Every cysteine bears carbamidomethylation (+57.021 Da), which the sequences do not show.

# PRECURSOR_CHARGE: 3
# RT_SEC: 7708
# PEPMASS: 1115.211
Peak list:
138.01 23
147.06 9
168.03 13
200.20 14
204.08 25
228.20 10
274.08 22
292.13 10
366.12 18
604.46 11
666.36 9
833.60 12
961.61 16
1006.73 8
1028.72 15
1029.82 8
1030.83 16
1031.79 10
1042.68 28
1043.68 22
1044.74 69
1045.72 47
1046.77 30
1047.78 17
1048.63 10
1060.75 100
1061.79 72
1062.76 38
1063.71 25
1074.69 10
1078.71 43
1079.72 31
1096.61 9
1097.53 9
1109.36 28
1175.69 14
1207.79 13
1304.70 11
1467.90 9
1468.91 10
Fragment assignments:
147.06: y_1 +K
833.60: y_7
961.61: y_8 +Q
1074.69: y_9 +L
1175.69: y_10 +T
1304.70: y_11 +E
1467.90: y_12 +Y
1042.68: y_17^2
228.20: b_2 +QV
1044.74: b_9
666.36: b_6-NH3
200.20: a_2
1109.36: p-H2O^3
1045.72: b_9+i
1468.91: y_12+i
Candidate: QVLDNLTMEKSDLEMQYETLQEELMALK via the M+1 peak
Posterior probability: 0.85
Mods: none
Formula: C143H236N34O51S3
Monoisotopic mass: 3341.6081 Da
Explained intensity: 33%
Bonds covered: 10 of 27
Protein match: Keratin, type I cytoskeletal 9 (KRT9, P35527)
Protein positions: 262-289
Measured neutral mass: 3342.611 Da (M+1 peak)
Order not shown by the fragments: Q1-V2, L3-E9, K10-S11, D12-Q16, E22-L27

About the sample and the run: The sample was obtained from Homo sapiens. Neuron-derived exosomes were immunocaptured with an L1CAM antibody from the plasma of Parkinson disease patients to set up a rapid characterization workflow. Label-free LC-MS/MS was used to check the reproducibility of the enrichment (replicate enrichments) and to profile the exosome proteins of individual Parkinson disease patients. The protease here was trypsin. The fragmentation method was HCD, and the measurements were made on Orbitrap Fusion. Expect fragment mass errors of up to 0.5 m/z.